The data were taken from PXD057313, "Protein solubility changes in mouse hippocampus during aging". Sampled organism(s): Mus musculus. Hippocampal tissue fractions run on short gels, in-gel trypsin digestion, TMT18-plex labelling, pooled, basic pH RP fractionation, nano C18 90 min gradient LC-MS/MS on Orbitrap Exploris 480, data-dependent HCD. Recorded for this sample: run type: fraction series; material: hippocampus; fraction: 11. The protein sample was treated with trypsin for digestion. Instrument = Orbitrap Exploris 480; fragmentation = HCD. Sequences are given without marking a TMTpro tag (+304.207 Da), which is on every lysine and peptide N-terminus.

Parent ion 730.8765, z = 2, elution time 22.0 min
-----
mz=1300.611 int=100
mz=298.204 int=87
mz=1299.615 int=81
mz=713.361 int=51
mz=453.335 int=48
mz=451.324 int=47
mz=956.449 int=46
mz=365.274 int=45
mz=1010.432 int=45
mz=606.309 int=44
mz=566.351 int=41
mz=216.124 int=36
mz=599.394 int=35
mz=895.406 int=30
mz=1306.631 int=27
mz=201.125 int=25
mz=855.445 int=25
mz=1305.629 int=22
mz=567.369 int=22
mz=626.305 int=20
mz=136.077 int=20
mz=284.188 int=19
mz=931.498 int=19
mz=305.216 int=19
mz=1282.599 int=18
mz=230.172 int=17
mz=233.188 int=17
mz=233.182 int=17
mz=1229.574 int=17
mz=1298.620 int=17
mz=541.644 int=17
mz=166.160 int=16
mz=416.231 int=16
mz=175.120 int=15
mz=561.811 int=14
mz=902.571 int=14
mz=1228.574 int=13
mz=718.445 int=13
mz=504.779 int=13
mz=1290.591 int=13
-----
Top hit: GEDSSDDK (0.85)
Mods: only the fixed ones | Explained intensity: 21% | Bond coverage: 3 of 7 | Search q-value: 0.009 | Protein: Neurofilament medium polypeptide (Nefm, P08553) | Protein positions: 776-783 | Taxon: Mus musculus | Measured neutral mass: 1459.738 Da
Fragment assignments: [(451.324, "y(1) +K"), (566.351, "y(2) +D"), (855.445, "y(5) +SSD"), (606.309, "b(3) +GED"), (895.406, "b(6) +SSD"), (1010.432, "b(7) +D"), (305.216, "tag ion")]